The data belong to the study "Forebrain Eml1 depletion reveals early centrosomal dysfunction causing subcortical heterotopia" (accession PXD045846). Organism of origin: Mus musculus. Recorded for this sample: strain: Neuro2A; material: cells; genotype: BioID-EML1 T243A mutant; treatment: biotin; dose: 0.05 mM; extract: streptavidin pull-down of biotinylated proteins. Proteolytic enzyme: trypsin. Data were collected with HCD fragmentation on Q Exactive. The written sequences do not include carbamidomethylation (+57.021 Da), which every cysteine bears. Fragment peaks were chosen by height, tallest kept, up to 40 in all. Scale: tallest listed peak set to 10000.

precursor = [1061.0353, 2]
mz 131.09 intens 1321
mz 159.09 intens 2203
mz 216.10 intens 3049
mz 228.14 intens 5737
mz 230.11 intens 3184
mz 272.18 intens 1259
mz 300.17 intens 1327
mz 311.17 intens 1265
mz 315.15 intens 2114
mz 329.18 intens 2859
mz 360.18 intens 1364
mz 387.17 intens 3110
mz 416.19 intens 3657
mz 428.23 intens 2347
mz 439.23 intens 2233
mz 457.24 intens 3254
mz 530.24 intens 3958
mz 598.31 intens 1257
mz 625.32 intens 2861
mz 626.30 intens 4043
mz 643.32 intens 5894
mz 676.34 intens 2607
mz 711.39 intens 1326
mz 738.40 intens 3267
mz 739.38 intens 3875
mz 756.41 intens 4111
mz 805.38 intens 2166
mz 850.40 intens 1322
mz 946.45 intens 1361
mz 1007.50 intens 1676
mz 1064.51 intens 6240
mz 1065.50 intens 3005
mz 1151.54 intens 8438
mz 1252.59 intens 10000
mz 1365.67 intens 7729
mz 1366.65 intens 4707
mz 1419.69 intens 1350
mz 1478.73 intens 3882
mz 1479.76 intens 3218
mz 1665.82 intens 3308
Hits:
#1 INTQWLLTSGTTEANAWKS [99%]
Modifications: none; Formula: C94H145N25O31; Mass error: +1.0 ppm; Share of listed intensity explained: 76%; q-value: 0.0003; Taxon: Streptomyces avidinii; Termini: one end was not made by the enzyme
Identified fragments: y12+ at 1252.59, y11+ at 1151.54, y13+ at 1365.67, y10+ at 1064.51, b5+ at 643.32, b2+ at 228.14, b6+ at 756.41, b5-NH3+ at 626.30, internal-NTQW at 530.24, b6-NH3+ at 739.38, internal-TQW at 416.19, b6-H2O+ at 738.40, b4+ at 457.24, internal-TQ at 230.11, internal-NT at 216.10, b5-H2O+ at 625.32, b3+ at 329.18, y6+ at 676.34, internal-QWL at 428.23, b4-H2O+ at 439.23, imm W at 159.09, y7+ at 805.38, internal-QW at 315.15, internal-WL at 300.17, b3-H2O+ at 311.17, internal-WL-CO at 272.18